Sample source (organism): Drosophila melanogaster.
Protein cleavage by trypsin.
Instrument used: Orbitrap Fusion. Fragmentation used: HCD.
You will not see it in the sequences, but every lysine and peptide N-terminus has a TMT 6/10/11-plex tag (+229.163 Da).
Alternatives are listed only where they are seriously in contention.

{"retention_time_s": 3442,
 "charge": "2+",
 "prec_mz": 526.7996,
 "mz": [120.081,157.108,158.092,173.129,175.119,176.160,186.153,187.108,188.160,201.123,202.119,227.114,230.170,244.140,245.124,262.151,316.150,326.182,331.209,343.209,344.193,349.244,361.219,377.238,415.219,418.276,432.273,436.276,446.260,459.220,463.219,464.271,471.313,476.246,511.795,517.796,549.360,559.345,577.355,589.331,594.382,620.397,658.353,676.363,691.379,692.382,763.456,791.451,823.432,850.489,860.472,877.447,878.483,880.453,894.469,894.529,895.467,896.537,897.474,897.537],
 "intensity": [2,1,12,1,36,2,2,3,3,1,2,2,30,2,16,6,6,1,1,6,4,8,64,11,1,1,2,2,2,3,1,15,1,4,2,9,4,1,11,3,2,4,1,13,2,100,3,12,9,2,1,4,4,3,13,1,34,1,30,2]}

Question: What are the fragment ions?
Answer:
  175.119 y1 +R
  262.151 y2 +S
  361.219 y3 +V
  476.246 y4 +D
  589.331 y5 +L
  676.363 y6 +S
  377.238 b1 +F
  464.271 b2 +S
  577.355 b3 +L
  692.382 b4 +D
  791.451 b5 +V
  878.483 b6 +S
  157.108 y1-H2O
  158.092 y1-NH3
  244.140 y2-H2O
  245.124 y2-NH3
  343.209 y3-H2O
  344.193 y3-NH3
  459.220 y4-NH3
  658.353 y6-H2O
  446.260 b2-H2O
  559.345 b3-H2O
  860.472 b6-H2O
  349.244 a1
  436.276 a2
  549.360 a3
  763.456 a5
  850.489 a6
  517.796 p-H2O++
  173.129 internal SL-CO
  187.108 internal VS
  201.123 internal SL
  316.150 internal SLD
  415.219 internal SLDV
  120.081 imm F
  230.170 intact tag

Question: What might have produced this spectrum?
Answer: FSLDVSR
How sure: firm, 99%

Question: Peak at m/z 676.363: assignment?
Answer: m/z 676.363 is assigned as y6, that is, the last 6 residues (SLDVSR), charge 1+.

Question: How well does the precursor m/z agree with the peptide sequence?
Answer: Calc. m/z 526.8005, error -1.8 ppm.